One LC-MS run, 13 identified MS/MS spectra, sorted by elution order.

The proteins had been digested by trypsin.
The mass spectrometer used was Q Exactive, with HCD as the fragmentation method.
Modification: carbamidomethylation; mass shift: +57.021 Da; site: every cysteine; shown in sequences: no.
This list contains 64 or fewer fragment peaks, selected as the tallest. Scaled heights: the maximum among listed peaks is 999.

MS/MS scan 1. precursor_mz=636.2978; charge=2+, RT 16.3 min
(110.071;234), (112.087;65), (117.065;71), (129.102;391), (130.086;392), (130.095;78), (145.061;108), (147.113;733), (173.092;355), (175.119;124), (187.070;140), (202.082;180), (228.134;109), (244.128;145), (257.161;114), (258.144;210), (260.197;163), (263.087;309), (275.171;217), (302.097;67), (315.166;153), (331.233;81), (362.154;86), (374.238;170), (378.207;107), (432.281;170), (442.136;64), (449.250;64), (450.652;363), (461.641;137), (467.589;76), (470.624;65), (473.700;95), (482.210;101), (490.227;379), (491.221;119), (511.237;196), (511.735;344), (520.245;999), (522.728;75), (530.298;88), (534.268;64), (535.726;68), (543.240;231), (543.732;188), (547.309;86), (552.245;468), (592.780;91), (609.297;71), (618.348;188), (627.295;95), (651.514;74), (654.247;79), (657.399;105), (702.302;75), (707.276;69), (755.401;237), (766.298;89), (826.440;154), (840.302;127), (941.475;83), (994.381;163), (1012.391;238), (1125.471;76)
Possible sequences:
- SGGEDAHADTALK [very high]
Calculated mass: 1270.5790 Da
Mass error: +1.6 ppm
Bond coverage: 12 of 12
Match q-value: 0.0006
Peak assignments:
147.113: y1
260.197: y2
331.233: y3
432.281: y4
547.309: y5
618.348: y6
755.401: y7
378.207: y7++
826.440: y8
941.475: y9
592.780: y12++
145.061: b2
202.082: b3
654.247: b7
840.302: b9
1012.391: b11
1125.471: b12
129.102: y1-H2O
130.086: y1-NH3
707.276: b8-H2O
994.381: b11-H2O
117.065: a2
627.295: precursor-H2O++
302.097: GED internal
110.071: Imm-H

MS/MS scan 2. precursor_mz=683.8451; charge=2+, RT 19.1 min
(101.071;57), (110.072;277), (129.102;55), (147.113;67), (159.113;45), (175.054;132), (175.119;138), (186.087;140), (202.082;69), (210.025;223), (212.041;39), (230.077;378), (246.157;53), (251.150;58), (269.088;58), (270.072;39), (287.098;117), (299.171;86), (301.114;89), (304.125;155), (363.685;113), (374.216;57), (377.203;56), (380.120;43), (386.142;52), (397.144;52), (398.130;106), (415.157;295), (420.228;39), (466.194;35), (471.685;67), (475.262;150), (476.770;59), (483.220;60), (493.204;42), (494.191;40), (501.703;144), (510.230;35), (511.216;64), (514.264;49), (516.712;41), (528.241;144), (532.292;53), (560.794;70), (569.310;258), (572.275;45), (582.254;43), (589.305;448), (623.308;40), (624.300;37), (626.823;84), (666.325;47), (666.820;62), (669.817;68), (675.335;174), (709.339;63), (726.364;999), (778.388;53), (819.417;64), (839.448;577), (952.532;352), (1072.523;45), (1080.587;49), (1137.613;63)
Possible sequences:
- NDGQLLHNTQAR [very high]
Calculated mass: 1365.6749 Da
Mass error: +0.5 ppm
Bond coverage: 11 of 11
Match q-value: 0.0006
Peak assignments:
175.119: y1
246.157: y2
374.216: y3
475.262: y4
589.305: y5
726.364: y6
363.685: y6++
839.448: y7
420.228: y7++
952.532: y8
476.770: y8++
1080.587: y9
1137.613: y10
569.310: y10++
626.823: y11++
230.077: b2
287.098: b3
415.157: b4
528.241: b5
778.388: b7
572.275: y5-NH3
709.339: y6-NH3
560.794: y10-NH3++
269.088: b3-H2O
270.072: b3-NH3
397.144: b4-H2O
398.130: b4-NH3
510.230: b5-H2O
511.216: b5-NH3
623.308: b6-H2O
624.300: b6-NH3
202.082: a2
675.335: precursor-NH3++
186.087: GQ internal
251.150: LH internal
299.171: GQL internal
301.114: DGQ internal
101.071: Imm-Q
110.072: Imm-H

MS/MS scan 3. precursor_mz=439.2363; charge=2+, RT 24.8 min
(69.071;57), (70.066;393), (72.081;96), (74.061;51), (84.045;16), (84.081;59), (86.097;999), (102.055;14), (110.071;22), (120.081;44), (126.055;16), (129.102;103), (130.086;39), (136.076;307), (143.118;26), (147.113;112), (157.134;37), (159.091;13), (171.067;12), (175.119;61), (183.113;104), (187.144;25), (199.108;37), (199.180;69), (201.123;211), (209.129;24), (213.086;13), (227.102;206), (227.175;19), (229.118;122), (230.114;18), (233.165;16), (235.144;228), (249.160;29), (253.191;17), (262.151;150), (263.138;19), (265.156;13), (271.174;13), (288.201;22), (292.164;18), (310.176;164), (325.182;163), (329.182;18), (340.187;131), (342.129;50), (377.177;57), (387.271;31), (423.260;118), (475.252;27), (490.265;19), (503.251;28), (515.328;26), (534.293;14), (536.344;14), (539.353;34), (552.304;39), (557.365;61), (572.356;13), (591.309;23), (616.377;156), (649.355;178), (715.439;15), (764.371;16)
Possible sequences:
- IDPEIYK [very high]
Calculated mass: 876.4593 Da
Mass error: -1.4 ppm
Bond coverage: 5 of 6
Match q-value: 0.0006
Peak assignments:
147.113: y1
310.176: y2
423.260: y3
552.304: y4
649.355: y5
325.182: y5++
229.118: b2
129.102: y1-H2O
130.086: y1-NH3
292.164: y2-H2O
534.293: y4-H2O
201.123: a2
199.108: PE-CO internal
213.086: DP internal
227.102: PE internal
340.187: PEI internal
342.129: DPE internal
503.251: PEIY internal
70.066: Imm-P
84.045: Imm-E-H2O
84.081: Imm-K-NH3
86.097: Imm-L/I
102.055: Imm-E
136.076: Imm-Y

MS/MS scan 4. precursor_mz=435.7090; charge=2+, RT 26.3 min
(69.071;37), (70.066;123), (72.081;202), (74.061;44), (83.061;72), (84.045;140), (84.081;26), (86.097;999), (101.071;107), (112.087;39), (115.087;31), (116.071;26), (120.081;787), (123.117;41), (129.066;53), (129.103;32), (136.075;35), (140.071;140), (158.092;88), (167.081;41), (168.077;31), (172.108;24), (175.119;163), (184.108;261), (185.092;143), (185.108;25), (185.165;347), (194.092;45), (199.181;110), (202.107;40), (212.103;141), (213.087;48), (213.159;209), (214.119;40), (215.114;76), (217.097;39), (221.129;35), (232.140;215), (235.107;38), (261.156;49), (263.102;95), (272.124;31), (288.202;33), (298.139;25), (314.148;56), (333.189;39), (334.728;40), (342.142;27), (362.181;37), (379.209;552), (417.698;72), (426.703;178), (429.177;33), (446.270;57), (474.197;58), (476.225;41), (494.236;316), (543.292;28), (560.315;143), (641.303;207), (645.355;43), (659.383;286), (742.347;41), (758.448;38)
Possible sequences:
- QTFDFGR [very high]
Calculated mass: 869.4032 Da
Mass error: +0.3 ppm
Bond coverage: 6 of 6
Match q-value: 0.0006
Peak assignments:
175.119: y1
232.140: y2
379.209: y3
494.236: y4
641.303: y5
742.347: y6
158.092: y1-NH3
215.114: y2-NH3
362.181: y3-NH3
476.225: y4-H2O
212.103: b2-H2O
213.087: b2-NH3
474.197: b4-H2O
101.071: a1
426.703: precursor-H2O++
235.107: FD-CO internal
263.102: FD internal
74.061: Imm-T
84.045: Imm-Q-NH3
112.087: Imm-R-NH3
120.081: Imm-F

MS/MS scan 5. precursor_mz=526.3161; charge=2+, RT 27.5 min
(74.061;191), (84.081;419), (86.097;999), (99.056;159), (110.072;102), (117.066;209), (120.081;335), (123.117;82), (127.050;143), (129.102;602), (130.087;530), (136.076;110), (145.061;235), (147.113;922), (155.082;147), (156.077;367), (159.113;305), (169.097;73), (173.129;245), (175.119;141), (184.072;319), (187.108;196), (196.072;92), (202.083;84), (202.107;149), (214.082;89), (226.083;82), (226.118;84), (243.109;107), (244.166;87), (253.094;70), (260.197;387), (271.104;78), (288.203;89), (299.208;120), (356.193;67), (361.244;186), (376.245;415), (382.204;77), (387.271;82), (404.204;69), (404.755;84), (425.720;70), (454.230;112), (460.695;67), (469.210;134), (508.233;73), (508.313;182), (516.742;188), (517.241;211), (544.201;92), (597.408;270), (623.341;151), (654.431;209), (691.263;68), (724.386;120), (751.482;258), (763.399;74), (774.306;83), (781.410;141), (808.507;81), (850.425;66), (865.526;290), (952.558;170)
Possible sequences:
- VSGGPGPLVLR [very high]
Calculated mass: 1050.6186 Da
Mass error: -0.9 ppm
Bond coverage: 9 of 10
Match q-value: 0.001
Peak assignments:
175.119: y1
288.203: y2
387.271: y3
597.408: y5
299.208: y5++
654.431: y6
751.482: y7
376.245: y7++
808.507: y8
404.755: y8++
865.526: y9
952.558: y10
187.108: b2
169.097: b2-H2O
226.118: b3-H2O
159.113: a2
184.072: SGG-H2O internal
202.083: SGG internal
86.097: Imm-L/I

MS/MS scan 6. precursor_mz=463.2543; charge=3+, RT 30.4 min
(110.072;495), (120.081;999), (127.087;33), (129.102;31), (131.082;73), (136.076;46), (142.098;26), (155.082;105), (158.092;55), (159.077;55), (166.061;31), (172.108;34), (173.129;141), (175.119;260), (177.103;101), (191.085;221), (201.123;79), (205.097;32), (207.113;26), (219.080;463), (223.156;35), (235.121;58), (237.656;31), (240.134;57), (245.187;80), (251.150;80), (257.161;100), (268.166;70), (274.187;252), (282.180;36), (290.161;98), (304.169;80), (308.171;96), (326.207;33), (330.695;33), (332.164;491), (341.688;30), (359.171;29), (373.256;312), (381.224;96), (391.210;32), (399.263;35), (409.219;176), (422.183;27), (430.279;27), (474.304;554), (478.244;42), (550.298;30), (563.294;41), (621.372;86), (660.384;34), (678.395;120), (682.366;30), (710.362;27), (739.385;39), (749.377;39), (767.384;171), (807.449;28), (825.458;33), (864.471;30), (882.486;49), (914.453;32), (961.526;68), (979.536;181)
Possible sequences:
- TGLHPGFGFTVVR [very high]
Calculated mass: 1386.7408 Da
Mass error: +0.2 ppm
Bond coverage: 10 of 12
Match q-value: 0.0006
Peak assignments:
175.119: y1
274.187: y2
373.256: y3
474.304: y4
237.656: y4++
621.372: y5
678.395: y6
825.458: y7
882.486: y8
979.536: y9
159.077: b2
409.219: b4
563.294: b6
710.362: b7
767.384: b8
914.453: b9
158.092: y1-NH3
257.161: y2-NH3
660.384: y6-H2O
330.695: y6-H2O++
807.449: y7-H2O
864.471: y8-H2O
961.526: y9-H2O
391.210: b4-H2O
749.377: b8-H2O
131.082: a2
381.224: a4
682.366: a7
739.385: a8
127.087: PG-CO internal
155.082: PG internal
173.129: TV-CO internal
177.103: GF-CO internal
201.123: TV internal
205.097: GF internal
223.156: LH-CO internal
235.121: HP internal
251.150: LH internal
308.171: GLH internal
359.171: PGFG internal
110.072: Imm-H
120.081: Imm-F

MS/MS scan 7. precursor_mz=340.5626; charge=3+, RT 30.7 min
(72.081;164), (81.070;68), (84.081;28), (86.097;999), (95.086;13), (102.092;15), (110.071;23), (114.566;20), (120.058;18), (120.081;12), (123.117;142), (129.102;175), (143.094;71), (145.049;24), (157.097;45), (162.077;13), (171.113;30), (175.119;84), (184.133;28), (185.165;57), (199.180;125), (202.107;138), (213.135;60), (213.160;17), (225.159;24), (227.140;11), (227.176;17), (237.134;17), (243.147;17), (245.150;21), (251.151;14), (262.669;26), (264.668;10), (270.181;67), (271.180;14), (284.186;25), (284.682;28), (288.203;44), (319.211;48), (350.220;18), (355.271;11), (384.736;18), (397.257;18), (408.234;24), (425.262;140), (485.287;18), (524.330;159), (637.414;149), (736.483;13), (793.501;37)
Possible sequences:
- ILGVLVHLR [very high]
Calculated mass: 1018.6651 Da
Mass error: +0.8 ppm
Bond coverage: 7 of 8
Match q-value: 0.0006
Peak assignments:
175.119: y1
288.203: y2
425.262: y3
213.135: y3++
524.330: y4
262.669: y4++
637.414: y5
319.211: y5++
736.483: y6
793.501: y7
397.257: y7++
227.176: b2
408.234: y3-NH3
199.180: a2
129.102: GV-CO internal
157.097: GV internal
171.113: LG internal
185.165: VL-CO internal
213.160: VL internal
237.134: VH internal
251.151: HL internal
270.181: LGV internal
350.220: LVH internal
72.081: Imm-V
86.097: Imm-L/I
110.071: Imm-H

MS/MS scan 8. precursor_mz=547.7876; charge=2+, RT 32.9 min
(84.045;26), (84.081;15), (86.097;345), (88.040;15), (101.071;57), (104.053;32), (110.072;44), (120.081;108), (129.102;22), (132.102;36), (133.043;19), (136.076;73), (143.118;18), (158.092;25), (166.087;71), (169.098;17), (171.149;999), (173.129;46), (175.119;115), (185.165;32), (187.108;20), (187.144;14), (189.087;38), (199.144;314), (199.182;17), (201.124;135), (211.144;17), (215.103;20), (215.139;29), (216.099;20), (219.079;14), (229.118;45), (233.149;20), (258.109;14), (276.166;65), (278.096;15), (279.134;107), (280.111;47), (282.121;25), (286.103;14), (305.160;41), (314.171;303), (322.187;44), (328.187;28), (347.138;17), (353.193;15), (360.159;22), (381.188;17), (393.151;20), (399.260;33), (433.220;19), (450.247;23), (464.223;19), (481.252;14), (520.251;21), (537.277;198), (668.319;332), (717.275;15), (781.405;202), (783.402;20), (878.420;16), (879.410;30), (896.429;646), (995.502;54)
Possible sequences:
- VVDIMSQFR [very high]
Calculated mass: 1093.5590 Da
Mass error: +1.5 ppm
Bond coverage: 8 of 8
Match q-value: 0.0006
Peak assignments:
175.119: y1
322.187: y2
450.247: y3
537.277: y4
668.319: y5
781.405: y6
896.429: y7
995.502: y8
199.144: b2
314.171: b3
158.092: y1-NH3
305.160: y2-NH3
433.220: y3-NH3
520.251: y4-NH3
878.420: y7-H2O
879.410: y7-NH3
171.149: a2
187.108: VD-CO internal
201.124: DI-CO internal
215.103: VD internal
216.099: SQ internal
219.079: MS internal
229.118: DI internal
328.187: VDI internal
347.138: MSQ internal
360.159: DIM internal
84.045: Imm-Q-NH3
86.097: Imm-L/I
88.040: Imm-D
101.071: Imm-Q
104.053: Imm-M
120.081: Imm-F

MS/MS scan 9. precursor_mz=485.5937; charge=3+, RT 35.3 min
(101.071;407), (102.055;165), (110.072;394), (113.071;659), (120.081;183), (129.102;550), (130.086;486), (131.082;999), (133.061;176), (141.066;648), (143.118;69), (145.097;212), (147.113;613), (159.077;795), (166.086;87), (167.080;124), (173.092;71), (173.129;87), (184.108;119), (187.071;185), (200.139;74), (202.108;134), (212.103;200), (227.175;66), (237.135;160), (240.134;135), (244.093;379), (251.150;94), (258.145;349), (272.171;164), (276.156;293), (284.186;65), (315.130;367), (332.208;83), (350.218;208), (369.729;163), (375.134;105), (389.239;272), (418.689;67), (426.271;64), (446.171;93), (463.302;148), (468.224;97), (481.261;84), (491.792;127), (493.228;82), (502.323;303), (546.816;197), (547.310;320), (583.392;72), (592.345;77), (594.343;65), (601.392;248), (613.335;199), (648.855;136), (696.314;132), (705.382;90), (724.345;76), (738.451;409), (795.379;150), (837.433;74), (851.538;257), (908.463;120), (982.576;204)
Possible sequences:
- GTADQMLHVLLEK [very high]
Calculated mass: 1453.7599 Da
Mass error: -0.4 ppm
Bond coverage: 10 of 12
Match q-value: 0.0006
Peak assignments:
147.113: y1
276.156: y2
389.239: y3
502.323: y4
601.392: y5
738.451: y6
369.729: y6++
851.538: y7
426.271: y7++
982.576: y8
491.792: y8++
613.335: y10++
648.855: y11++
159.077: b2
129.102: y1-H2O
130.086: y1-NH3
258.145: y2-H2O
546.816: y9-H2O++
547.310: y9-NH3++
141.066: b2-H2O
212.103: b3-H2O
418.689: b8-H2O++
468.224: b9-H2O++
131.082: a2
145.097: TA-CO internal
173.092: TA internal
187.071: AD internal
227.175: LL internal
237.135: HV internal
244.093: DQ internal
251.150: LH internal
315.130: ADQ internal
350.218: LHV internal
375.134: DQM internal
446.171: ADQM internal
463.302: LHVL internal
481.261: MLHV internal
101.071: Imm-Q
102.055: Imm-E
110.072: Imm-H

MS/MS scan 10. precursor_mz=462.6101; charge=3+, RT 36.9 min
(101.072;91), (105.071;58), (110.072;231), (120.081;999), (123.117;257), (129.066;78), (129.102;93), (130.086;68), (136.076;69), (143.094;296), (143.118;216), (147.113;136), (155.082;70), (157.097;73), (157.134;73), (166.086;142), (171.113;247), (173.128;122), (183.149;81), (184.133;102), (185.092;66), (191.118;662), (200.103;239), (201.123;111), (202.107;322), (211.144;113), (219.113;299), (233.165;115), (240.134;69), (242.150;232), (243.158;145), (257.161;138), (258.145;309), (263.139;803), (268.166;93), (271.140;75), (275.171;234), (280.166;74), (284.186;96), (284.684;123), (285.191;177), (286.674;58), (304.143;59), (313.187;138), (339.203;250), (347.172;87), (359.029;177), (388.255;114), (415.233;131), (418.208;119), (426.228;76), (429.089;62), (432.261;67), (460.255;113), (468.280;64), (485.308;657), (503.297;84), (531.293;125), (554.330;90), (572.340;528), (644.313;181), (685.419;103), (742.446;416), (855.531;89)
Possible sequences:
- AFIGAALGLSPLQK [very high]
Calculated mass: 1384.8078 Da
Mass error: +0.5 ppm
Bond coverage: 10 of 13
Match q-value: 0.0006
Peak assignments:
147.113: y1
275.171: y2
388.255: y3
485.308: y4
243.158: y4++
572.340: y5
286.674: y5++
685.419: y6
742.446: y7
855.531: y8
219.113: b2
460.255: b5
531.293: b6
129.102: y1-H2O
130.086: y1-NH3
257.161: y2-H2O
258.145: y2-NH3
468.280: y4-NH3
554.330: y5-H2O
191.118: a2
432.261: a5
503.297: a6
129.066: GA internal
143.118: IG-CO internal
157.097: SP-CO internal
171.113: IG internal
173.128: LS-CO internal
183.149: PL-CO internal
185.092: SP internal
200.103: GAA internal
201.123: LS internal
211.144: PL internal
242.150: LQ internal
313.187: IGAA internal
339.203: PLQ internal
101.072: Imm-Q
120.081: Imm-F

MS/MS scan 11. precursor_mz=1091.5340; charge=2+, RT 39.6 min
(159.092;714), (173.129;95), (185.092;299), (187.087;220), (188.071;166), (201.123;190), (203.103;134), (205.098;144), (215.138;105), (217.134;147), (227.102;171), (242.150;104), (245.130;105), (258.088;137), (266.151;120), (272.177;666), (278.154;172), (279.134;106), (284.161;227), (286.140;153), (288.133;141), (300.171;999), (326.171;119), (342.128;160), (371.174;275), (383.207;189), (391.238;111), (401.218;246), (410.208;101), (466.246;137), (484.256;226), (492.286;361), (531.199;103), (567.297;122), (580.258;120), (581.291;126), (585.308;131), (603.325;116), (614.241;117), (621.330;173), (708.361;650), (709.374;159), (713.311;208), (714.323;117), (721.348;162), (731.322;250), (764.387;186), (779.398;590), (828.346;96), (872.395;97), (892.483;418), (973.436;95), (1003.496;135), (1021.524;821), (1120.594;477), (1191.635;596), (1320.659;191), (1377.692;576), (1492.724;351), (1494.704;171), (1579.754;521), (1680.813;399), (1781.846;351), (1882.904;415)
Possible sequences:
- IWTTTSDGEAVELASETLMK [very high]
Calculated mass: 2181.0511 Da
Mass error: +1.1 ppm
Bond coverage: 16 of 19
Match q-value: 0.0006
Peak assignments:
278.154: y2
391.238: y3
492.286: y4
621.330: y5
708.361: y6
779.398: y7
892.483: y8
1021.524: y9
1120.594: y10
1191.635: y11
1377.692: y13
1492.724: y14
1579.754: y15
1680.813: y16
1781.846: y17
1882.904: y18
300.171: b2
401.218: b3
383.207: b3-H2O
484.256: b4-H2O
585.308: b5-H2O
973.436: b9-H2O
272.177: a2
185.092: TT-H2O internal
203.103: TT internal
215.138: TL internal
245.130: LM internal
288.133: WT internal
159.092: Imm-W

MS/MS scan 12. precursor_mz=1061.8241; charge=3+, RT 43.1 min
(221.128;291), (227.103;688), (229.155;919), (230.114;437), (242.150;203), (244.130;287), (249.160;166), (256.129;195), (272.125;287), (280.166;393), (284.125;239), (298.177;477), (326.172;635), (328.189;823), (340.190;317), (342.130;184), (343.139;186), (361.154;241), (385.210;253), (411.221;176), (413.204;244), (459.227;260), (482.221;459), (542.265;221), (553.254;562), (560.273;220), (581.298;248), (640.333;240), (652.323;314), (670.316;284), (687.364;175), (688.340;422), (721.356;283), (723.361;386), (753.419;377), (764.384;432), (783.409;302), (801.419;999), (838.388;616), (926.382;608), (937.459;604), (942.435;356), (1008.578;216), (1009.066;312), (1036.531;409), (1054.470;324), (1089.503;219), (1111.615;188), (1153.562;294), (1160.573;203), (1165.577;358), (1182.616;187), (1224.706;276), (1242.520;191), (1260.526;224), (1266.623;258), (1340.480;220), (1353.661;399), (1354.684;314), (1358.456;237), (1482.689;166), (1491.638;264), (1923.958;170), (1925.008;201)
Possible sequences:
- CPPNTTTGLFAEDSPLESTEVVDAVACFR [very high]
Calculated mass: 3182.4536 Da
Mass error: -1.0 ppm
Bond coverage: 14 of 28
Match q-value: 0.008
Peak assignments:
482.221: y3
553.254: y4
652.323: y5
723.361: y6
838.388: y7
937.459: y8
1036.531: y9
1165.577: y10
1266.623: y11
1353.661: y12
1482.689: y13
942.435: b9
1089.503: b10
1491.638: b14
242.150: AVA internal
280.166: SPL-H2O internal
298.177: SPL internal
328.189: EVV internal
340.190: PLE internal
385.210: VVDA internal
413.204: DSPL internal

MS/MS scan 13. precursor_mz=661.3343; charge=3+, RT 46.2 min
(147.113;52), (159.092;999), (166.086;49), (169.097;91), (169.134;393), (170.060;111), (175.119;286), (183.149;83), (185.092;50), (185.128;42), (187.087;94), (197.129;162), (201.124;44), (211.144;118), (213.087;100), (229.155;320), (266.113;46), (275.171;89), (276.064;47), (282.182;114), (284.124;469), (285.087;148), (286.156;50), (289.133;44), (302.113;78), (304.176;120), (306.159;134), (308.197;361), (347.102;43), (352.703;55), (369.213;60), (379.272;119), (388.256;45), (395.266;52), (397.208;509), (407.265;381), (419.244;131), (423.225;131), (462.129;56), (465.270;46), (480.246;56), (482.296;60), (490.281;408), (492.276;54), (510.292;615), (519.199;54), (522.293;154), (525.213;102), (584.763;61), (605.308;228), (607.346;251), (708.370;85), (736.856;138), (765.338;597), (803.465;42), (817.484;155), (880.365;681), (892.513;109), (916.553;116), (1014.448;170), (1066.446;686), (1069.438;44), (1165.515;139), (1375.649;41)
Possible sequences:
- DPALLPPLVWDCDALMR [very high]
Calculated mass: 1980.9801 Da
Mass error: +0.5 ppm
Bond coverage: 14 of 16
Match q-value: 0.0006
Peak assignments:
175.119: y1
306.159: y2
419.244: y3
490.281: y4
605.308: y5
765.338: y6
880.365: y7
1066.446: y8
1165.515: y9
1375.649: y11
736.856: y12++
213.087: b2
284.124: b3
397.208: b4
510.292: b5
607.346: b6
817.484: b8
916.553: b9
289.133: y2-NH3
525.213: y8-NH3++
266.113: b3-H2O
185.092: a2
369.213: a4
482.296: a5
169.097: PA internal
183.149: LP-CO internal
185.128: AL internal
211.144: LP internal
276.064: DC internal
282.182: PAL internal
286.156: VW internal
302.113: WD internal
308.197: LPP internal
347.102: CDA internal
395.266: PALL internal
407.265: PPLV internal
462.129: DCDA internal
708.370: PPLVWD internal
159.092: Imm-W